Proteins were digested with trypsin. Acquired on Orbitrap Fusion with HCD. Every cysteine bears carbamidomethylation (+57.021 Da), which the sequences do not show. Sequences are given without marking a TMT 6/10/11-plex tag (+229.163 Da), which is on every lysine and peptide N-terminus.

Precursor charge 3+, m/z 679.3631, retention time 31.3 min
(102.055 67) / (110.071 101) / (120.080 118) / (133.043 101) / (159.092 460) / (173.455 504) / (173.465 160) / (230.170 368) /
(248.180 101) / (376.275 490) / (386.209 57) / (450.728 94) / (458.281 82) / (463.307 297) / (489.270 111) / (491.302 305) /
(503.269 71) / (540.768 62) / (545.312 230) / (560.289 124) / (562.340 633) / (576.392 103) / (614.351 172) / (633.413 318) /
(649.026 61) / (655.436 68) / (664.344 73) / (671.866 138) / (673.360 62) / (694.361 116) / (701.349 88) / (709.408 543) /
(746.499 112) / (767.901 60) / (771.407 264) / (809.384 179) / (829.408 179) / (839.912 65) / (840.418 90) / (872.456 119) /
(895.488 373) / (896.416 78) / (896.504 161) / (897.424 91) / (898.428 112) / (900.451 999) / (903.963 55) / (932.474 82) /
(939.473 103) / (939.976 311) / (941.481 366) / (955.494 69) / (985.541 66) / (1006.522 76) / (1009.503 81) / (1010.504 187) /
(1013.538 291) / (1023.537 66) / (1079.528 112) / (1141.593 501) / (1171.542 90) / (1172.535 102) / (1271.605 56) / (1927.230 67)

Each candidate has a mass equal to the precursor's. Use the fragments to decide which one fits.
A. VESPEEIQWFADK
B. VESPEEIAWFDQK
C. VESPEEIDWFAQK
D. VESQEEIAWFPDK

The answer is A. Match counts for b and y ions: 12 for A, 7 for B, 7 for C and 5 for D.

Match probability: 0.99
Fragment ions: y1+ (376.275) | y2+ (491.302) | y3+ (562.340) | y4+ (709.408) | y5+ (895.488) | y6+ (1023.537) | b2+ (458.281) | b3+ (545.312) | b5+ (771.407) | b6+ (900.451) | b7+ (1013.538) | b8+ (1141.593) | y6-NH3+ (1006.522) | y6-H2O++ (503.269) | a6+ (872.456) | a7+ (985.541) | prec-H2O+++ (673.360) | imm(E) (102.055) | imm(F) (120.080) | imm(W) (159.092) | tag ion (230.170)